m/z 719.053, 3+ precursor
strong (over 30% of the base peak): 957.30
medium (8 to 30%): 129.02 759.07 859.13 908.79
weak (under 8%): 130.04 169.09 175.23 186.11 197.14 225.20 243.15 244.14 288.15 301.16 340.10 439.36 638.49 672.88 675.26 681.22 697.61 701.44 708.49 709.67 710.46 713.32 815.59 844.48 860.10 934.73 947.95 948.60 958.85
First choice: GGKPVSLTATAATRPSNEELR, 99%
Formula: C90H155N29O32
Calculated monoisotopic mass: 2154.1393 Da
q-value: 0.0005
Observed mass: 2154.137 Da
Residues whose order the peaks leave open: A9-E19, L20-R21
Ions assigned:
957.30,y18²⁺
859.13,y16²⁺
759.07,y14²⁺
908.79,y17²⁺
815.59,y15²⁺
638.49,y18³⁺
288.15,y2
681.22,y19³⁺
708.49,y13²⁺
243.15,b3
934.73,b19²⁺
947.95,y18-H2O²⁺

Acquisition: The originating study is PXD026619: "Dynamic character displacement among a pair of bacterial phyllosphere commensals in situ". Species in the dataset: Rhizobium sp. Leaf68 and Sphingomonas sp. Leaf257. Peptides were produced with trypsin as the protease. Instrument: Orbitrap Fusion (fragmentation by HCD). Low-resolution MS/MS; allow 0.5 m/z on fragment masses.